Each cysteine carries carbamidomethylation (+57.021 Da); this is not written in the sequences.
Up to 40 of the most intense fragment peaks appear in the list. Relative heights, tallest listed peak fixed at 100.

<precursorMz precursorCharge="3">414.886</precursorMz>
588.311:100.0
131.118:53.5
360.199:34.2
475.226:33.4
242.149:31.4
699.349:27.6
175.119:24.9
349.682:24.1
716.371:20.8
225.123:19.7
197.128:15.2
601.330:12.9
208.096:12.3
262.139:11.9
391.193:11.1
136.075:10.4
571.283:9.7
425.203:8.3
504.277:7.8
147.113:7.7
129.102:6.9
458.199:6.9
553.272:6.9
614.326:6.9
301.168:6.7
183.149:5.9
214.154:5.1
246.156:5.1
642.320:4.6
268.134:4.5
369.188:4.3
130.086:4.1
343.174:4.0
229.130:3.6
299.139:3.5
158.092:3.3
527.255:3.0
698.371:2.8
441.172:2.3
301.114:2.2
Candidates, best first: {"RPDTTAPLTDR": "99%"}
Mods: none | Molecular formula: C51H87N17O19 | Calculated mass: 1241.6364 Da | Bond coverage: 6 of 10 | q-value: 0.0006 | Organism: Homo sapiens
Interpreted peaks: y1-NH3 = 158.092, y1 = 175.119, y5(2+) = 301.168, b3 = 369.188, y3 = 391.193, y4 = 504.277, b5-H2O = 553.272, b5 = 571.283, y5 = 601.330, a6 = 614.326, b6 = 642.320

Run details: The study covers Homo sapiens and Mus musculus. The digest was prepared with trypsin. Spectrometer: Orbitrap Exploris 480.